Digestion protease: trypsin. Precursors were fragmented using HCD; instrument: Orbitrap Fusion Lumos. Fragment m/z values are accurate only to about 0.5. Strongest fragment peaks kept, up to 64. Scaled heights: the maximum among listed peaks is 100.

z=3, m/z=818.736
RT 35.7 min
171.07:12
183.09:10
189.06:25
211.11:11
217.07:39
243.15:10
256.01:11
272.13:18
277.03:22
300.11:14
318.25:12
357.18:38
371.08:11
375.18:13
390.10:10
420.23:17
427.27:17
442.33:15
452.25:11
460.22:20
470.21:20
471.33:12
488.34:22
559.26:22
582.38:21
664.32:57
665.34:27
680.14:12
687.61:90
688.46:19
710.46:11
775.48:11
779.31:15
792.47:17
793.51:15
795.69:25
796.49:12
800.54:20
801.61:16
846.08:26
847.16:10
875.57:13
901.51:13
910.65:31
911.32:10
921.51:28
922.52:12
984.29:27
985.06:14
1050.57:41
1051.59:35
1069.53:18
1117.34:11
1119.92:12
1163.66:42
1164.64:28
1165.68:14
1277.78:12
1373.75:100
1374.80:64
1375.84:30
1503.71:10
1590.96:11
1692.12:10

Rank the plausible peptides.
SETGLFETSEPIIEEKPFGSEK
Confidence: confident

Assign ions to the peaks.
y4: 420.23
y6: 664.32
y7: 792.47
y8: 921.51
y9: 1050.57
y10: 1163.66
y10^2: 582.38
y12: 1373.75
y12^2: 687.61
y14^2: 795.69
y15^2: 846.08
y16^2: 910.65
y17^2: 984.29
y19^2: 1069.53
y20^2: 1119.92
b2: 217.07
b3: 318.25
b4: 375.18
b5: 488.34
y7-NH3: 775.48
y16-H2O^2: 901.51
b3-H2O: 300.11
b4-H2O: 357.18
b5-H2O: 470.21
a2: 189.06
y6+i: 665.34
y8+i: 922.52
y10+i: 1164.64
y12+i: 1374.80

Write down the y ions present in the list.
y4, y6, y7, y8, y9, y10, y12, y14, y15, y16, y17, y19 and y20.

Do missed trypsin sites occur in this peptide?
There are none.

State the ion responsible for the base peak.
m/z 1373.75 corresponds to y12, i.e. the last 12 residues (PIIEEKPFGSEK), charge 1+.

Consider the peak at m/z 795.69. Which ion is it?
The peak at m/z 795.69 is y14^2: the last 14 residues (SEPIIEEKPFGSEK), charge 2+.